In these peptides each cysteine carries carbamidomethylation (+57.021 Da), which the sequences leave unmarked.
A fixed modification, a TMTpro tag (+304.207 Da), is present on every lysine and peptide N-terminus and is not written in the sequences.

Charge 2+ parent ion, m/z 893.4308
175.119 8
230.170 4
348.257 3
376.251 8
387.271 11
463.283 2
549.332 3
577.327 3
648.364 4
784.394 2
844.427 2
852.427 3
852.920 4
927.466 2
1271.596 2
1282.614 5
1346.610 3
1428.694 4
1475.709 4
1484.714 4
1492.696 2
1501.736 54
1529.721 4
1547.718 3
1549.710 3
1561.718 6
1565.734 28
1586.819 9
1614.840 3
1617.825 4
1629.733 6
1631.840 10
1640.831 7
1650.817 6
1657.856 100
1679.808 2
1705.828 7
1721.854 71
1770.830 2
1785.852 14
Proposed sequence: ASNAM(ox)M(ox)NNNDLVR (confidence 90%)
Modified residues: oxidation on M5 and oxidation on M6
Elemental formula: C64[13C]7H121N21[15N]2O26S2
Bond coverage: 7 of 12
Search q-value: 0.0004
Source protein: Tropomodulin-1 isoform X1 (TMOD1, A0A9F2RA88)
Peak identities: 175.119 -> y1+ | 348.257 -> a1+ | 376.251 -> b1+ | 387.271 -> y3+ | 463.283 -> b2+ | 549.332 -> a3+ | 577.327 -> b3+ | 648.364 -> b4+ | 844.427 -> y7+ | 927.466 -> y8-CH4SO+ | 1346.610 -> y12-CH4SO+ | 1785.852 -> precursor+

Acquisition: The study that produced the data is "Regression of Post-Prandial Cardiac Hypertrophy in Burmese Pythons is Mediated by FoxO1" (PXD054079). The biological source of the sample is Python bivittatus. Sample conditions: material: heart ventricle tissue; mixed: pooled feeding timepoints (TMT multiplex). Proteolysis: trypsin. Analysis was carried out on Q Exactive HF-X. Fragment peaks have been charge-reduced to 1+ wherever their charge could be determined.